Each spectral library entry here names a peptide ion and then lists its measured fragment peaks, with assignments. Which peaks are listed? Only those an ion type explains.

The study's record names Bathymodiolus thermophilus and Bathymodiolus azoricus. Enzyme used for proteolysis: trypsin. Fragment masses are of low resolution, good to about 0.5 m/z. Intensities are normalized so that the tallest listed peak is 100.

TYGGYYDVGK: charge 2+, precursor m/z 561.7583
```
237.14 / 37% a2
265.17 / 19% b2
303.33 / 2% y3
322.23 / 3% b3
511.36 / 4% y9^2
552.58 / 13% parent-18^2
581.28 / 6% y5
744.39 / 4% y6
801.45 / 6% y7
820.38 / 2% b7
858.41 / 100% y8
859.41 / 36% y8+i
919.36 / 2% b8
```
Estimated probability: 0.99